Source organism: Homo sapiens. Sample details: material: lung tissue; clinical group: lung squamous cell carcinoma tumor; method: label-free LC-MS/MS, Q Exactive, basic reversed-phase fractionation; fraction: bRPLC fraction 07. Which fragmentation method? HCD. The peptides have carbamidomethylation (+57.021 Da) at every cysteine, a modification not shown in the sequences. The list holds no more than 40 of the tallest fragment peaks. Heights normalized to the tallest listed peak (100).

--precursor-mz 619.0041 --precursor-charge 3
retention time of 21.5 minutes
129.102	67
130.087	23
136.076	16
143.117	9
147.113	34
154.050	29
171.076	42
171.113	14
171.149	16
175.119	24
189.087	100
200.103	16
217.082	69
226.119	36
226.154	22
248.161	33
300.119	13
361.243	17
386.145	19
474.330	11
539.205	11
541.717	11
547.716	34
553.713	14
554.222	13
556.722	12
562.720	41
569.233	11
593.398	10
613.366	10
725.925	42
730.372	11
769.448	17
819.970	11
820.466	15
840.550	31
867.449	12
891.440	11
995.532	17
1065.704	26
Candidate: SETSPQCPKPGVILLTK, probability 99%
Mods: only the fixed ones
Elemental formula: C81H139N21O26S
Theoretical neutral mass: 1853.9921 Da
Mass error: -0.9 ppm
Protein match: C-C motif chemokine 18 (CCL18, P55774)
Protein positions: 48-64
Observed mass: 1853.990 Da
Assigned peaks: 129.102: y1-H2O, 130.087: y1-NH3, 147.113: y1, 189.087: a2, 217.082: b2, 226.119: int(PQ), 226.154: int(PK), 248.161: y2, 300.119: b3-H2O, 361.243: y3, 474.330: y4, 613.366: y11++, 725.925: y13++, 769.448: y14++, 819.970: y15++, 820.466: y15++ 13C, 840.550: y8, 1065.704: y10